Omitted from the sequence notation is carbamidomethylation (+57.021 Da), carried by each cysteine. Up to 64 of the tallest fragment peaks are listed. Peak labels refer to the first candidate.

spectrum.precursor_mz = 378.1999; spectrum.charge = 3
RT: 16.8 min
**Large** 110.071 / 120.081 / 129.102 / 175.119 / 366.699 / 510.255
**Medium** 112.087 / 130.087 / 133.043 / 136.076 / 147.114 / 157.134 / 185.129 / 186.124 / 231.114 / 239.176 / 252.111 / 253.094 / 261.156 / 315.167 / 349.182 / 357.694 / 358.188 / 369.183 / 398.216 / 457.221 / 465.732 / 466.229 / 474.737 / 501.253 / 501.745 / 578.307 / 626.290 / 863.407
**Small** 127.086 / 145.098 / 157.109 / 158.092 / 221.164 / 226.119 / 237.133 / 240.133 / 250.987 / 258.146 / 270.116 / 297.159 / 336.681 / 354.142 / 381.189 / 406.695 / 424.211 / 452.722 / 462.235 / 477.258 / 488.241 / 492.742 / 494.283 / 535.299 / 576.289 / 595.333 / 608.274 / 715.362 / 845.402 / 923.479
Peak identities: 110.07 (Imm-H), 112.09 (Imm-R-NH3), 136.08 (Imm-Y), 157.11 (y1-H2O), 157.13 (a2), 158.09 (y1-NH3), 175.12 (y1), 185.13 (b2), 253.09 (internal DH), 354.14 (internal TDH), 357.69 (y5-H2O²⁺), 358.19 (y5-NH3²⁺), 366.70 (y5²⁺), 424.21 (y6²⁺), 465.73 (y7-H2O²⁺), 466.23 (y7-NH3²⁺), 474.74 (y7²⁺), 477.26 (y3-NH3), 494.28 (y3), 501.25 (y8-H2O²⁺), 501.75 (y8-NH3²⁺), 510.26 (y8²⁺), 578.31 (y4-NH3), 595.33 (y4), 715.36 (y5-NH3)
Peptide: IATDHTYRR
P(correct): 0.99
PTMs: none
Formula: C48H77N17O15
Monoisotopic mass: 1131.5785 Da
Explained intensity: 54%
Bond coverage: 7 of 8
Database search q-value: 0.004
Protein: Collagen alpha-1(VI) chain (COL6A1, P12109)
Location: 203-211
Species: Homo sapiens
Precursor neutral mass: 1131.578 Da
Order not shown by the fragments: Y7-R8

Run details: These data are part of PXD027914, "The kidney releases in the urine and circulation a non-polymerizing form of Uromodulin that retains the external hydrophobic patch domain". Sample organism: Homo sapiens. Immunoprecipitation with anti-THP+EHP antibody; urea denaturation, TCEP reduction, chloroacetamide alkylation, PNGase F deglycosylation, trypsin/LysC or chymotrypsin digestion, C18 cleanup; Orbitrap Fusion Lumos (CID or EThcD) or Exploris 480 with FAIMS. Sample conditions: material: urine; method: Orbitrap Exploris 480, FAIMS 3 compensation voltages, 180 min gradient. The enzyme used for digestion was trypsin. Peptide fragmentation: HCD.